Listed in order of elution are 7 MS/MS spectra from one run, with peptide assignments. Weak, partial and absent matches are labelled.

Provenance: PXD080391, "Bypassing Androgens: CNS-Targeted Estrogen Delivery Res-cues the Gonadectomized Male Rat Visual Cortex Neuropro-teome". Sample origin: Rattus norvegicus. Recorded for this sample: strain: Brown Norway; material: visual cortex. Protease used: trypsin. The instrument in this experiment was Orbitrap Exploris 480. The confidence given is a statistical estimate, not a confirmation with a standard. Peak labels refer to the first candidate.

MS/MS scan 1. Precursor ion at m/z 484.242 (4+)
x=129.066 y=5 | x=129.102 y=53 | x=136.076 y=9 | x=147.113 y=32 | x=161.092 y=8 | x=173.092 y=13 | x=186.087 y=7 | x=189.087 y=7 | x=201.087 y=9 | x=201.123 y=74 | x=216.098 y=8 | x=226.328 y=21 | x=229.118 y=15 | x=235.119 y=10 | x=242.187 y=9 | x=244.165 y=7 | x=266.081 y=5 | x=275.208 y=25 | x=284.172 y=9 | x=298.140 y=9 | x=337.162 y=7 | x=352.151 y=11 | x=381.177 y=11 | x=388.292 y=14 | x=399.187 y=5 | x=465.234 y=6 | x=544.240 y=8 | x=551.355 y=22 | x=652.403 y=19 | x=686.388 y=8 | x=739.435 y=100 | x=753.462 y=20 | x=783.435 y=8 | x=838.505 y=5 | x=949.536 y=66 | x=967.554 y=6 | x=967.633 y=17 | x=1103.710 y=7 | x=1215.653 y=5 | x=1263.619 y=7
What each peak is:
  129.102 y_1-H2O
  147.113 y_1
  173.092 a_2
  201.087 b_2
  275.208 y_2
  388.292 y_3
  1215.653 y_11-NH3
Sequence: AENSDGQQSSAVKEDLKK
Reliability: tentative, 60%
Next best: something unlisted (tentative, 40%)
Measured neutral mass: 1932.939 Da

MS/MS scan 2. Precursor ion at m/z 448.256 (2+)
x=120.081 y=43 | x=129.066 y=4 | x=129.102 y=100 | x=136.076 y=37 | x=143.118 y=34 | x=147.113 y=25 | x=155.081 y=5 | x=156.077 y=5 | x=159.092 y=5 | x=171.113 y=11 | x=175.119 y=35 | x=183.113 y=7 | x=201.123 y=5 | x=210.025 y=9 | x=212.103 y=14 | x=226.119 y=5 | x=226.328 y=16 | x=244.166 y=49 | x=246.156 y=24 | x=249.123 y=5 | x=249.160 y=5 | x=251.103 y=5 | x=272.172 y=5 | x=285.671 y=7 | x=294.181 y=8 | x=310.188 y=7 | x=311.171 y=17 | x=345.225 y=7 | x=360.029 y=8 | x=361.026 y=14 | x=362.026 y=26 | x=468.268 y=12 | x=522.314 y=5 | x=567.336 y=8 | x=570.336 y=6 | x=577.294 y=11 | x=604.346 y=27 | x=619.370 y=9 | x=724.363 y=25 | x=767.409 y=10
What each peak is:
  120.081 imm(F)
  129.102 y_1-H2O
  136.076 imm(Y)
  147.113 y_1
  294.181 y_2
  311.171 int PNV
  604.346 y_5
  767.409 y_6
Sequence: KYPNVFK
Reliability: confident, 99%
Elemental formula: C44H66N10O10; Explained intensity: 40%; Cleavages seen: 4 of 6; Measured neutral mass: 894.497 Da

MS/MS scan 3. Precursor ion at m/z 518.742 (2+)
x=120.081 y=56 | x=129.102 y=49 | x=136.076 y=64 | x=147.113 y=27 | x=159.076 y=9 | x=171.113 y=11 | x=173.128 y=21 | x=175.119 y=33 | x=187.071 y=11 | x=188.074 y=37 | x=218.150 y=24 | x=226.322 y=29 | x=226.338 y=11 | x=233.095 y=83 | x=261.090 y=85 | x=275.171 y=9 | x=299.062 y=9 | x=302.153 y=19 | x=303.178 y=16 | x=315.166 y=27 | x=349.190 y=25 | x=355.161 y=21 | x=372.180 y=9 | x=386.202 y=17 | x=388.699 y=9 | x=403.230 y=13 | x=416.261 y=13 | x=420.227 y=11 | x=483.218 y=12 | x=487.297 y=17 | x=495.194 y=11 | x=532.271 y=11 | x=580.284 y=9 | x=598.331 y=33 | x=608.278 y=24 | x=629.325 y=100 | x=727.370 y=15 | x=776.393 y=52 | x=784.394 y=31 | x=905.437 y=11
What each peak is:
  120.081 imm(F)
  129.102 y_1-H2O
  147.113 y_1
  233.095 a_2
  261.090 b_2
  275.171 y_2
  315.166 y_5 2+
  355.161 int PEQ
  386.202 y_3-NH3
  388.699 y_6 2+
  403.230 y_3
  483.218 int PEQQ
  532.271 y_4
  629.325 y_5
  776.393 y_6
  905.437 y_7
Sequence: MEFPEQQK
Reliability: confident, 99%
Elemental formula: C45H69N11O15S; Explained intensity: 54%; Cleavages seen: 7 of 7; Measured neutral mass: 1035.469 Da

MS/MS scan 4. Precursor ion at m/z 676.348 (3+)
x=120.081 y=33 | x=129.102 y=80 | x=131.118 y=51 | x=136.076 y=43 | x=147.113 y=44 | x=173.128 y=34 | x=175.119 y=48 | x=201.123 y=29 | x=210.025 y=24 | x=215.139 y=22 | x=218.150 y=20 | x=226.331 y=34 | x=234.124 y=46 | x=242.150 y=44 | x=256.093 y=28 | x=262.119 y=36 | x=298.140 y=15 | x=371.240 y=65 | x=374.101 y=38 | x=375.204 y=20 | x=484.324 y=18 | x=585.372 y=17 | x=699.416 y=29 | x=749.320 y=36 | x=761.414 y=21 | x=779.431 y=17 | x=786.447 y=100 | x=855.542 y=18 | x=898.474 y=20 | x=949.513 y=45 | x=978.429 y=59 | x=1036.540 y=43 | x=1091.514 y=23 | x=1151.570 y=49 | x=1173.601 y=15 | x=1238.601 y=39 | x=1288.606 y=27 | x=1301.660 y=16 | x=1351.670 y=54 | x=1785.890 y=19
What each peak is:
  120.081 imm(F)
  129.102 y_1-H2O
  147.113 y_1
  201.123 y_2-NH3
  218.150 y_2
  242.150 b_2
  761.414 y_7
  898.474 y_8
  1173.601 y_10
  1301.660 y_11
  1785.890 y_15
Sequence: LQENLQQFQHSTNQLAK
Reliability: fairly confident, 90%
Elemental formula: C87H139N27O29; Explained intensity: 24%; Cleavages seen: 7 of 16; Measured neutral mass: 2026.022 Da
Looks chimeric with: LSDSYSNTLPVR (2+), giving y_1 175.119, y_3 371.240, y_4 484.324, y_5 585.372, y_6 699.416, y_7 786.447, y_8 949.513, y_9 1036.540, y_10 1151.570, y_11 1238.601

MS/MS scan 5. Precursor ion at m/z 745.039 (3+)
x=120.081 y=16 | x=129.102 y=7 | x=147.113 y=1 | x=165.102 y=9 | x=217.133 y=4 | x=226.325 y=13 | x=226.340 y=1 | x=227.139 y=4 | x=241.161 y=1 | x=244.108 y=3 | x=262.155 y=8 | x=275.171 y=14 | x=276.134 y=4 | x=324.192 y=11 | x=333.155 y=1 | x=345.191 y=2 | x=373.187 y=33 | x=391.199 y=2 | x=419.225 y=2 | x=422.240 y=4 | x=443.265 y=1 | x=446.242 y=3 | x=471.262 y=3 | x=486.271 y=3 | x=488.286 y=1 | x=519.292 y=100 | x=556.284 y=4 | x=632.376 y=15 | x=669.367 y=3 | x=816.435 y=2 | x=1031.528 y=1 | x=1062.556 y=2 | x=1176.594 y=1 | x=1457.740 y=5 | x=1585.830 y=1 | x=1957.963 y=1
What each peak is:
  120.081 imm(F)
  129.102 y_1-H2O
  147.113 y_1
  276.134 b_2
  333.155 b_3
  419.225 y_4
  556.284 y_5
  669.367 y_6
  816.435 y_7
  1031.528 y_9
  1457.740 y_13
  1585.830 y_14
  1957.963 y_17
Sequence: FQGWEKPSLENTFIHNTGK
Reliability: fairly confident, 90%
Elemental formula: C102H149N27O30; Explained intensity: 17%; Cleavages seen: 10 of 18; Measured neutral mass: 2232.095 Da

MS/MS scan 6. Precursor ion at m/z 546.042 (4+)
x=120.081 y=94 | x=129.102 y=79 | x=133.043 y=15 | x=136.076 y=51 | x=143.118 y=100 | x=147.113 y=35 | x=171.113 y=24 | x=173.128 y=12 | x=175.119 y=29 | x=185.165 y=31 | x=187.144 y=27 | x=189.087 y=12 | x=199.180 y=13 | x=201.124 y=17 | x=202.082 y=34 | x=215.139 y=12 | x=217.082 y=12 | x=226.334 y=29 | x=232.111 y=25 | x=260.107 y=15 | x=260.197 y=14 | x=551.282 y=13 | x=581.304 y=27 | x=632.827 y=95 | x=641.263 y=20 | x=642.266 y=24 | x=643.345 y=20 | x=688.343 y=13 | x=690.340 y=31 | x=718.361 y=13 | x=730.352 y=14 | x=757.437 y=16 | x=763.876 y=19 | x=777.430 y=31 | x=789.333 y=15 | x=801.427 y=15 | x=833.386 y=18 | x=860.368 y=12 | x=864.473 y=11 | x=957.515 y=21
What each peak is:
  120.081 imm(F)
  129.102 y_1-H2O
  133.043 imm(C(cam))
  143.118 a_2
  147.113 y_1
  171.113 b_2
  551.282 y_4
  632.827 b_13-NH3 2+
  688.343 y_5
  801.427 y_6
  957.515 y_8
Sequence: AVC[+57.0215]VLKGDGPVQGVIHFEQK
Reliability: fairly confident, 90%
Elemental formula: C97H157N27O28S; Explained intensity: 46%; Cleavages seen: 6 of 19; Measured neutral mass: 2180.139 Da

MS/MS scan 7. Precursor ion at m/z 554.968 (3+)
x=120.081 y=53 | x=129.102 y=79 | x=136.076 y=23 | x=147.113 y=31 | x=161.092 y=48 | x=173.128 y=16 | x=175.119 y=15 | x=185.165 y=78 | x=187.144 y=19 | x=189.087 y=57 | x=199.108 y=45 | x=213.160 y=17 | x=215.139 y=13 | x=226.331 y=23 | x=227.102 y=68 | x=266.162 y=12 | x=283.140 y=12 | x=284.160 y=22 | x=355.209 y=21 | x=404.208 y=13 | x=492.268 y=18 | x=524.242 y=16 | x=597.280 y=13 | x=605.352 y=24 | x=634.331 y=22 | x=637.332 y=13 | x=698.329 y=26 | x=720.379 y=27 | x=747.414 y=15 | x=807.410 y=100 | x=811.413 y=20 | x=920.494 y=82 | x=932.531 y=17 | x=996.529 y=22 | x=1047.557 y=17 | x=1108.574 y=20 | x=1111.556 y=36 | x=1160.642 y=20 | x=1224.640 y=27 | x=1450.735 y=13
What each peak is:
  129.102 y_1-H2O
  147.113 y_1
  597.280 b_11 2+
Sequence: KPSHKSC[+57.0215]EAAPLLPK
Reliability: tentative, 60%
Next best: something unlisted (tentative, 40%)
Measured neutral mass: 1661.882 Da